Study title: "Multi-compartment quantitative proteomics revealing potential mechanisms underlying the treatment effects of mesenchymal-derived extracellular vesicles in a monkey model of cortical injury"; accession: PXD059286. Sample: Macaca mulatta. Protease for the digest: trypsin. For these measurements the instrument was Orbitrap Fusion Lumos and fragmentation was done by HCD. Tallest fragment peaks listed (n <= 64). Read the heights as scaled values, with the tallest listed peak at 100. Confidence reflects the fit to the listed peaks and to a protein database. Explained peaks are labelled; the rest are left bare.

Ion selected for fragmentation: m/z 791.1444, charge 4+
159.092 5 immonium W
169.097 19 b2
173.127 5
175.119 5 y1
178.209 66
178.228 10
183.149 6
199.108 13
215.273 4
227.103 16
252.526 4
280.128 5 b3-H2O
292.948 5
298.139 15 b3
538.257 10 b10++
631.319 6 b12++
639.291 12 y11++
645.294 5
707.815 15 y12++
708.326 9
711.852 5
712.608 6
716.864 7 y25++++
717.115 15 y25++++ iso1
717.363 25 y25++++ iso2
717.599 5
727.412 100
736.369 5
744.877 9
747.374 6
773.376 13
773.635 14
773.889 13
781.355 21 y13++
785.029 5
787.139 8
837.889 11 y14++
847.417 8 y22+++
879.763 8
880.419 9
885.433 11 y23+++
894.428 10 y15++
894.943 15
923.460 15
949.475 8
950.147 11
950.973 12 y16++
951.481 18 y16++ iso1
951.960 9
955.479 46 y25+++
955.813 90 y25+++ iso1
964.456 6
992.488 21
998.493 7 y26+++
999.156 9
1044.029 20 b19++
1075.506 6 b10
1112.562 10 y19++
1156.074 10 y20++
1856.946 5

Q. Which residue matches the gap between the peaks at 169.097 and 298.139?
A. The residue matching the gap of 129.042 is glutamate (E), residue mass 129.043.

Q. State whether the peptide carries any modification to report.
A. Modifications to report: none.

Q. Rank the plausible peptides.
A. APEPINTQSHSVLILFHSDNSGENRGWR
Posterior probability: 99%